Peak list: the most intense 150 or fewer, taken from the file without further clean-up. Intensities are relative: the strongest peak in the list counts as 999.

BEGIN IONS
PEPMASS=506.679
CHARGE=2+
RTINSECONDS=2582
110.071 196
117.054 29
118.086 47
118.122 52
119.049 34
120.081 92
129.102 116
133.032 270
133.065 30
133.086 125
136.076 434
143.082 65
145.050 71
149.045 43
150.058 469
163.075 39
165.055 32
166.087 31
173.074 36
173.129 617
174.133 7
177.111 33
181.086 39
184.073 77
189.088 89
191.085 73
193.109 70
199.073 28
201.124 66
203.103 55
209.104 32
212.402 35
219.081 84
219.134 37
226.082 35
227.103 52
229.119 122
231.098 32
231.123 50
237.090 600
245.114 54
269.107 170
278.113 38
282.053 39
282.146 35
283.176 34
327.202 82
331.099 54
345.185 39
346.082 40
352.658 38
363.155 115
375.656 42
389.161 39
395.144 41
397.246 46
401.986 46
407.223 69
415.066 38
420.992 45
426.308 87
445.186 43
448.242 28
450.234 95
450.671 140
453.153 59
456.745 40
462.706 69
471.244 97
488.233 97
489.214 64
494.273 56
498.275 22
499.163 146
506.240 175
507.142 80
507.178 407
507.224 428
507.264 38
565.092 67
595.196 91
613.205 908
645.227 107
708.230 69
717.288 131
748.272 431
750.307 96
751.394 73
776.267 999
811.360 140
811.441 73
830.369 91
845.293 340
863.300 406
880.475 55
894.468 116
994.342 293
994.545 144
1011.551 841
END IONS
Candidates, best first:
1. HMDDGGYSM [99%]
PTMs: none; Calculated mass: 1011.3426 Da; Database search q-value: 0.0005
Peak assignments: imm(H) = 110.071; imm(Y) = 136.076; y1 = 150.058; y2-H2O = 219.081; y2 = 237.090; b2 = 269.107; int GGY = 278.113; b4 = 499.163; b6-H2O = 595.196; b6 = 613.205; a7 = 748.272; b7 = 776.267; b8-H2O = 845.293; b8 = 863.300

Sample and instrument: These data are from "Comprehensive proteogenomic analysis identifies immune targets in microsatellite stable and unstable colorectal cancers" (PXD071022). This sample is of Homo sapiens origin. Sample details: material: primary tumor tissue (rectum); clinical group: rectum adenocarcinoma; extract: HLA class I peptides (W6/32 immunoprecipitation). The workflow contained no protease digestion step. The spectra were recorded on Orbitrap Ascend.